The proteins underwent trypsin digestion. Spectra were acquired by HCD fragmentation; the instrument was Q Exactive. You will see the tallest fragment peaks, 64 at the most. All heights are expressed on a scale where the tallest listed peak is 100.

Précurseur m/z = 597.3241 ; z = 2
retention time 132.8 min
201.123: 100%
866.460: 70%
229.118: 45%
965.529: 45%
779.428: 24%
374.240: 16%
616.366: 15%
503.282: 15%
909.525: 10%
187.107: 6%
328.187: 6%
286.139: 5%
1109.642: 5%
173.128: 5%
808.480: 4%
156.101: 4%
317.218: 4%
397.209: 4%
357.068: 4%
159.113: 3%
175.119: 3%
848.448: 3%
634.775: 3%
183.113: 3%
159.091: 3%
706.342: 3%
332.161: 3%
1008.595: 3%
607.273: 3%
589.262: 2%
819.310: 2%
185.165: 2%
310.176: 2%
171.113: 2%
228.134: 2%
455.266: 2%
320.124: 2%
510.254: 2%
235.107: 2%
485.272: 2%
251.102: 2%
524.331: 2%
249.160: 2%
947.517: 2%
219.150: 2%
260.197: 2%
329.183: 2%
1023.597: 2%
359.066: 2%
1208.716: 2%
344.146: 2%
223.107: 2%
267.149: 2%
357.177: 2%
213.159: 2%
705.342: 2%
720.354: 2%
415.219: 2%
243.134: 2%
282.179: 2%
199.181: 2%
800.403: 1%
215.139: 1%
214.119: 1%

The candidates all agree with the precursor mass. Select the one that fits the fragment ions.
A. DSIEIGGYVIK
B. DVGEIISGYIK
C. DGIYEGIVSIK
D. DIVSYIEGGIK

D. In terms of matched b and y ions, the counts are 1 for A, 1 for B, 2 for C and 11 for D.

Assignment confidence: 0.99
Fragment annotation: 260.20 -> y2, 317.22 -> y3, 374.24 -> y4, 503.28 -> y5, 616.37 -> y6, 779.43 -> y7, 866.46 -> y8, 965.53 -> y9, 229.12 -> b2, 328.19 -> b3, 415.22 -> b4, 485.27 -> y5-H2O, 848.45 -> y8-H2O, 947.52 -> y9-H2O, 310.18 -> b3-H2O, 397.21 -> b4-H2O, 201.12 -> a2, 159.11 -> VS-CO internal, 171.11 -> GI internal, 185.17 -> IV-CO internal, 187.11 -> VS internal, 213.16 -> IV internal, 215.14 -> IE-CO internal, 223.11 -> SY-CO internal, 228.13 -> GGI internal, 243.13 -> IE internal, 251.10 -> SY internal, 357.18 -> IEGG internal